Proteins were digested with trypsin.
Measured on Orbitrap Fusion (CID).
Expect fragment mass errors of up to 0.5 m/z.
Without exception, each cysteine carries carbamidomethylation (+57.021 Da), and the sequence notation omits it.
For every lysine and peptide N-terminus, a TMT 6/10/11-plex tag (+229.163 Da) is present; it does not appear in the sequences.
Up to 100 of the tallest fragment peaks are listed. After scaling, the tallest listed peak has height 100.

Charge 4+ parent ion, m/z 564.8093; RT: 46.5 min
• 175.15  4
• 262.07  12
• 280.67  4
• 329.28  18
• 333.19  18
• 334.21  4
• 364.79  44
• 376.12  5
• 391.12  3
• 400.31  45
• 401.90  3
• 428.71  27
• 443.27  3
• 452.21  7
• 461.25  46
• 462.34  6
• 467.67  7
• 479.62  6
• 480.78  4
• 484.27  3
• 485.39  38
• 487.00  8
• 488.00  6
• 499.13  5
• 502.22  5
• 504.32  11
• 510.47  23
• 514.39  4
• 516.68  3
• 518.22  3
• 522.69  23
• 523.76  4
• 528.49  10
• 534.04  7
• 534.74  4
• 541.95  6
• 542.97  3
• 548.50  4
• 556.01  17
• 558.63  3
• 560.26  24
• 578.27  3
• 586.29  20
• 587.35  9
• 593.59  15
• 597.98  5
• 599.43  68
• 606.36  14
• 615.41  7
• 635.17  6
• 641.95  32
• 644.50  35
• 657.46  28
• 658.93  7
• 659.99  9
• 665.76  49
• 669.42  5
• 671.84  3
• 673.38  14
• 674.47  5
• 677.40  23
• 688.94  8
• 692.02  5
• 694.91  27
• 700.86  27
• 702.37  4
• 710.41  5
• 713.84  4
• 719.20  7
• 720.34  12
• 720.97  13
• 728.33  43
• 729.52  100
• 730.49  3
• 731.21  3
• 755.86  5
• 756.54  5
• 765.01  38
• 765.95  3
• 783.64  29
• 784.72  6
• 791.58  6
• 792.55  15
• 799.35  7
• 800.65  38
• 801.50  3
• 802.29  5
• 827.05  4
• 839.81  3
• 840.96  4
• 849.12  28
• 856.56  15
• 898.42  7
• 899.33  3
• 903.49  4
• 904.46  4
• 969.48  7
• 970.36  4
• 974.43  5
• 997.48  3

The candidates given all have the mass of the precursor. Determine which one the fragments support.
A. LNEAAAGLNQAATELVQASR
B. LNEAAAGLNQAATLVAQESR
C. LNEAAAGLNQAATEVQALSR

Best fit: A

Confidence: almost certain
Assigned peaks: 175.15: y1; 262.07: y2; 329.28: b4++; 333.19: y3; 364.79: b5++; 400.31: b6++; 428.71: b7++; 461.25: y4; 462.34: y4 M+1; 485.39: b8++; 560.26: y5; 586.29: b3; 606.36: b10++; 641.95: b11++; 644.50: y12++; 657.46: b4; 673.38: y6; 674.47: y6 M+1; 677.40: b12++; 700.86: y13++; 710.41: b5-H2O; 720.34: y14-H2O++; 728.33: b5 or b13++; 729.52: y14++; 765.01: y15++; 792.55: b14++; 799.35: b6; 800.65: y16++; 849.12: b15++; 856.56: b7; 903.49: y8; 969.48: b8; 970.36: b8 M+1; 974.43: y9